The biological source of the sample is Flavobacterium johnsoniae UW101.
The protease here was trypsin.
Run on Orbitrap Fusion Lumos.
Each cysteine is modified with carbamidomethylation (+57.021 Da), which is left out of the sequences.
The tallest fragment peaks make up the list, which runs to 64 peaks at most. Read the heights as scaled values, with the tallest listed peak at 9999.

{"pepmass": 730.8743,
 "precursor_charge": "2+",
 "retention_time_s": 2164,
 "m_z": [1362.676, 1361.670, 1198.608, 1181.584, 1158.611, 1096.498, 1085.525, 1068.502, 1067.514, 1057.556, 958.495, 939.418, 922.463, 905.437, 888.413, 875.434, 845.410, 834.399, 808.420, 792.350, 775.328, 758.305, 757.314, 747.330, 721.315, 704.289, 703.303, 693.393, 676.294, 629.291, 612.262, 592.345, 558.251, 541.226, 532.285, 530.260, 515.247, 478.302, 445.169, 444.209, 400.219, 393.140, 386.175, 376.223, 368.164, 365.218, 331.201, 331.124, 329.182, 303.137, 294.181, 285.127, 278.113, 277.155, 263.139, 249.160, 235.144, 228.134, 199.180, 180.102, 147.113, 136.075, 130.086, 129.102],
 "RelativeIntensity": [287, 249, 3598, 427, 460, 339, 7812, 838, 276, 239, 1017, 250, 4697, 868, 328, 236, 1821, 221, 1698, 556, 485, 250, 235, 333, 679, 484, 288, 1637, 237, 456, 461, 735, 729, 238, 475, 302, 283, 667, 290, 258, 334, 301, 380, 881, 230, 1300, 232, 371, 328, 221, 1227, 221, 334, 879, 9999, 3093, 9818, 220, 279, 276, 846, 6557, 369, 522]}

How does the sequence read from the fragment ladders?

Taking the precursor at m/z 730.8743 with its charge of 2+, we get a neutral mass of 1459.734 Da.

y ladder (C-terminus first), start = water + proton (19.018):
y1 147.113: +128.095 = K
y2 294.181: +147.068 = F
y3 365.218: +71.037 = A
y4 478.302: +113.084 = L/I
y5 592.345: +114.043 = N
y6 693.393: +101.048 = T
y7 808.420: +115.027 = D
y8 922.463: +114.043 = N
y9 1085.525: +163.062 = Y
y10 1198.608: +113.083 = L/I
y11 1361.670: +163.062 = Y
From the last y ion up to MH+: 99.07 = V

Here is the b series, read from the N-terminus and starting from a proton (1.007):
b2 263.139: +262.132 = tentatively V + Y, order unknown
b3 376.223: +113.084 = L/I

Spectrum assigned to VYIYNDTNLAFK (calc. 1459.735 Da). These steps cannot tell L from I.

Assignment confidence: 99%
Matched peaks: y_1-H2O (129.102); y_1-NH3 (130.086); immonium Y (136.075); y_1 (147.113); internal-NL (228.134); a_2 (235.144); b_2 (263.139); y_2-NH3 (277.155); internal-YN (278.113); y_2 (294.181); internal-TNL (329.182); internal-NDT (331.124); y_3 (365.218); b_3 (376.223); internal-YND (393.140); internal-TNLA (400.219); internal-DTNL (444.209); internal-NDTN (445.169); y_4 (478.302); y_5 (592.345); y_6 (693.393); y_7 (808.420); y_8-NH3 (905.437); y_8 (922.463); y_9-H2O (1067.514); y_9-NH3 (1068.502); y_9 (1085.525); y_10-NH3 (1181.584); y_10 (1198.608); y_11 (1361.670); y_11 isotope (1362.676)